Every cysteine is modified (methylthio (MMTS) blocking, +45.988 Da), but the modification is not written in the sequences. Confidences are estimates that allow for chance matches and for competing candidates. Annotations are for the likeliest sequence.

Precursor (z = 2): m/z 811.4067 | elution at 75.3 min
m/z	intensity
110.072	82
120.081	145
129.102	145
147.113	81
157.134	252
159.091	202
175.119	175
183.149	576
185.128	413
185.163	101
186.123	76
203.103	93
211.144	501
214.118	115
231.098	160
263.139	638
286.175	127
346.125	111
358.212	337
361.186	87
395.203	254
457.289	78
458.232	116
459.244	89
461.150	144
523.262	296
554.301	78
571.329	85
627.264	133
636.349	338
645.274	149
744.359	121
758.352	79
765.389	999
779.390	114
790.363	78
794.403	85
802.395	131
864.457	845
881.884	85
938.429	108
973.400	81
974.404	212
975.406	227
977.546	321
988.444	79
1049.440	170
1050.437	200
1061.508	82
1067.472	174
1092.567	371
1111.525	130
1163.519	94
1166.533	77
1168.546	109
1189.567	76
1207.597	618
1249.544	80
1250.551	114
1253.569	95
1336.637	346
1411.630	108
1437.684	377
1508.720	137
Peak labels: 175.119 y1, 395.203 y3, 523.262 y4, 636.349 y5, 765.389 y6, 864.457 y7, 977.546 y8, 1092.567 y9, 1207.597 y10, 1336.637 y11, 1437.684 y12, 1508.720 y13, 185.128 b2, 286.175 b3, 645.274 b6, 758.352 b7, 627.264 b6-H2O, 157.134 a2, 802.395 parent-H2O^2, 203.103 internal TE-CO, 231.098 internal TE, 346.125 internal TED, 461.150 internal TEDD
Candidate: IATEDDLVEIQGYR [99%]
Formula: C70H112N18O26
Theoretical neutral mass: 1620.7995 Da
Precursor error: -0.4 ppm
Bond coverage: 12 of 13
Measured neutral mass: 1620.799 Da

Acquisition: Species: Rattus norvegicus. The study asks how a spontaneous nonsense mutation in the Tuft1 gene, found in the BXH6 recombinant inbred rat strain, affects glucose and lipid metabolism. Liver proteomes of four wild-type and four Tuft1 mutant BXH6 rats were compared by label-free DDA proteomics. Sample conditions: strain: BXH6 recombinant inbred; material: liver; genotype: Tuft1 nonsense mutant. Digestion was done with trypsin. Recorded with HCD fragmentation (instrument: Orbitrap Exploris 480).